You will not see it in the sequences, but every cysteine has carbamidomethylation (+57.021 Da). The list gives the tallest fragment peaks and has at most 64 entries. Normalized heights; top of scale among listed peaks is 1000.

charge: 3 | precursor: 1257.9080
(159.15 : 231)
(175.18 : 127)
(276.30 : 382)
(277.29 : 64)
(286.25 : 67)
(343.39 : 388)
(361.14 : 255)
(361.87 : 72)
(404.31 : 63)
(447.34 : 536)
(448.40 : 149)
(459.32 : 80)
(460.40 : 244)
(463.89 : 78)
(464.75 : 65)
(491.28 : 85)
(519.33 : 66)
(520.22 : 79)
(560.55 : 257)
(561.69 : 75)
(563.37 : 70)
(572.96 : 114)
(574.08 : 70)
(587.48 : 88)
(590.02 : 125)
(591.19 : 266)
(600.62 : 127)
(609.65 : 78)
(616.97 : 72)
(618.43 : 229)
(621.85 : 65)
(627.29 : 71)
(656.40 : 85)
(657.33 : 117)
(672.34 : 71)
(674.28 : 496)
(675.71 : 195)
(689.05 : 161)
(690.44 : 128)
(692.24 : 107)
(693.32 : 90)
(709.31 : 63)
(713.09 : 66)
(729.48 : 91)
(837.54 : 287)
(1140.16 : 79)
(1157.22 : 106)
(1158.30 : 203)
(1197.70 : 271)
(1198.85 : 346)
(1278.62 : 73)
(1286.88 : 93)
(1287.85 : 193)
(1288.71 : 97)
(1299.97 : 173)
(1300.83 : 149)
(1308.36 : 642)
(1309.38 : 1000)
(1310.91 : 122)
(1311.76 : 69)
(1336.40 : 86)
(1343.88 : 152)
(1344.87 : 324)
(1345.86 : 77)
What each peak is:
y2: 276.30
y3: 447.34
y4: 560.55
y5: 674.28
y6: 837.54
y8^2: 519.33
y9: 1197.70
y10: 1310.91
y11^2: 713.09
y23^2: 1308.36
y24^2: 1343.88
b3: 361.14
b4: 460.40
b5: 591.19
b6: 692.24
a5: 563.37
y1 or b2: 175.18
imm. W: 159.15
y3 M+1: 448.40
y4 M+1: 561.69
y10 M+1: 1311.76
ID: SSWVMTCAYAPSGNYVACGGLDNICSIYNLK[Carbamyl]TR (prob. 0.80); else none of these (prob. 0.20)
Measured neutral mass: 3770.702 Da

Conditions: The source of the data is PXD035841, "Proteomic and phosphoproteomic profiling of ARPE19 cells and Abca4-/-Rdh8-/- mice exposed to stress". Species listed for the study: Homo sapiens and Mus musculus. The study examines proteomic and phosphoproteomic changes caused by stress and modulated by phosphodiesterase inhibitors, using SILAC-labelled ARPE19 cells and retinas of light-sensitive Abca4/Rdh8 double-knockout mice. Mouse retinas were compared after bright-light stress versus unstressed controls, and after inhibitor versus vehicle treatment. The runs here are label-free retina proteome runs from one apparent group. Sample conditions: genotype: Abca4-/-Rdh8-/- double knockout; material: retina. Digestion enzyme: trypsin. Spectra were recorded on Orbitrap Fusion Lumos using HCD fragmentation. The fragment scans are low resolution (about ±0.5 m/z).